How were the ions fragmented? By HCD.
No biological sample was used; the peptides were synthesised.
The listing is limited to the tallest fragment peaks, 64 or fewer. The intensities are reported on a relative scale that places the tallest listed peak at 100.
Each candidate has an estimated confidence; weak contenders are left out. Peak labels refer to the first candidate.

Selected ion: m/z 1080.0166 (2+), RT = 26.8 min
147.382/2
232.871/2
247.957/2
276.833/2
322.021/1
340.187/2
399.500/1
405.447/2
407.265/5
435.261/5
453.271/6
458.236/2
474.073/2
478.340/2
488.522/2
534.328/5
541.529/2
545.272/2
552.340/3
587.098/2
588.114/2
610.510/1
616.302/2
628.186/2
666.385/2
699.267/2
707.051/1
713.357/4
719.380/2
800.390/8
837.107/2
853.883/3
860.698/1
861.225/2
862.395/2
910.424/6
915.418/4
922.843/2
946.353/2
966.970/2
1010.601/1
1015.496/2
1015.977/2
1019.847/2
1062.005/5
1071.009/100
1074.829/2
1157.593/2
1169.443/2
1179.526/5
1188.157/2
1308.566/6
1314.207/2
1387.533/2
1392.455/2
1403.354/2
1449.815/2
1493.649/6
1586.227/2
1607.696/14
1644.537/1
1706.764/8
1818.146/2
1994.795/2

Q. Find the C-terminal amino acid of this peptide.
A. Lysine (K)

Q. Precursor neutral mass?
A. 2158.019 Da; that is (m/z − 1.00728) times 2.

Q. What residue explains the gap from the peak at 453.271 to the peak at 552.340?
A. A gap of 99.069 fits valine (V), residue mass 99.068.

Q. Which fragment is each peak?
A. 458.236: y4 | 545.272: y5 +S | 616.302: y6 +A | 713.357: y7 +P | 800.390: y8 +S | 915.418: y9 +D | 1179.526: y11 +TY | 1308.566: y12 +E | 1493.649: y14 +GQ | 1607.696: y15 +N | 1706.764: y16 +V | 853.883: y16^2 | 910.424: y17^2 +I | 966.970: y18^2 +I | 1015.496: y19^2 +P | 340.187: b3 +EPI | 453.271: b4 +I | 552.340: b5 +V | 666.385: b6 +N | 435.261: b4-H2O | 534.328: b5-H2O | 1071.009: precursor-H2O^2

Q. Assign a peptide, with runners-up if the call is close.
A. EPIIVNGQETYDSPASHSSK [99%]

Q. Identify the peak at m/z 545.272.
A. The peak at m/z 545.272 comes from y5, that is, the last 5 residues (SHSSK), charge 1+.